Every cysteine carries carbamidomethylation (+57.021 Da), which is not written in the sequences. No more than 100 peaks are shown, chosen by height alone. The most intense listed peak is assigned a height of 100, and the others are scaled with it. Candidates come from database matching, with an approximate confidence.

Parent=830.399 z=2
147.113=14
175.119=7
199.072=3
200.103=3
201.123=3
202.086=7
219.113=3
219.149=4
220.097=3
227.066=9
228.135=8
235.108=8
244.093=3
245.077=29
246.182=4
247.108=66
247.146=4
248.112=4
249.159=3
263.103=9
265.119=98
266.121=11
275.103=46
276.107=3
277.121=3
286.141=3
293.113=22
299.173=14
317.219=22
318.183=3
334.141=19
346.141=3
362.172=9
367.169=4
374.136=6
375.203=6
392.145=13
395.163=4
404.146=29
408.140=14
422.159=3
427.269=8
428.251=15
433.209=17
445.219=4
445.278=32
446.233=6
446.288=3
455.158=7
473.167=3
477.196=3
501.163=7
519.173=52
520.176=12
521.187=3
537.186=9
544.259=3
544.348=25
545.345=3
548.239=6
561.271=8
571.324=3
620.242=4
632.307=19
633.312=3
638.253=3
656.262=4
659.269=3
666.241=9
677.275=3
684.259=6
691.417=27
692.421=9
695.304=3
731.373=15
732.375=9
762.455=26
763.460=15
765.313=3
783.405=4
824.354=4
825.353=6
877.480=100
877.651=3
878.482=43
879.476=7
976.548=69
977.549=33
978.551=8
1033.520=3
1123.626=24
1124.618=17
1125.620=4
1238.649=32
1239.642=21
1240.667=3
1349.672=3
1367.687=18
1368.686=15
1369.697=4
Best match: EYEDFVDAFVQAVK
Assignment confidence: firm
Elemental formula: C77H110N16O25 | Matched intensity: 77% | Bonds covered: 12 of 13 | Protein match: NAD-dependent malic enzyme (maeA, Q6MJE4) | Position in protein: 222-235 | Organism: Bdellovibrio bacteriovorus | Observed mass: 1658.783 Da
Peak labels: 147.113 (y1) | 246.182 (y2) | 317.219 (y3) | 445.278 (y4) | 544.348 (y5) | 691.417 (y6) | 762.455 (y7) | 877.480 (y8) | 976.548 (y9) | 1123.626 (y10) | 1238.649 (y11) | 1367.687 (y12) | 293.113 (b2) | 422.159 (b3) | 537.186 (b4) | 684.259 (b5) | 427.269 (y4-H2O) | 428.251 (y4-NH3) | 1349.672 (y12-H2O) | 275.103 (b2-H2O) | 404.146 (b3-H2O) | 519.173 (b4-H2O) | 666.241 (b5-H2O) | 765.313 (b6-H2O) | 265.119 (a2) | 656.262 (a5) | 200.103 (int QA) | 219.113 (int AF) | 219.149 (int FV-CO) | 227.066 (int ED-H2O) | 228.135 (int VQ) | 235.108 (int DF-CO) | 245.077 (int ED) | 247.146 (int FV) | 263.103 (int DF) | 286.141 (int VDA) | 299.173 (int VQA) | 318.183 (int AFV) | 334.141 (int DAF) | 362.172 (int DFV) | 374.136 (int EDF-H2O) | 375.203 (int FVQ) | 392.145 (int EDF) | 408.140 (int YED) | 433.209 (int FVDA) | 266.121 (a2 isotope) | 276.107 (b2-H2O isotope) | 520.176 (b4-H2O isotope) | 692.421 (y6 isotope) | 763.460 (y7 isotope) | 878.482 (y8 isotope) | 977.549 (y9 isotope) | 978.551 (y9 2nd isotope) | 1368.686 (y12 isotope) | 1369.697 (y12 2nd isotope)

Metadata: Sample conditions: organism: Bdellovibrio bacteriovorus; material: cells; extract: whole cell extract; method: Q Exactive, HCD, 120 min gradient. The sample was digested using trypsin. Which fragmentation method? HCD.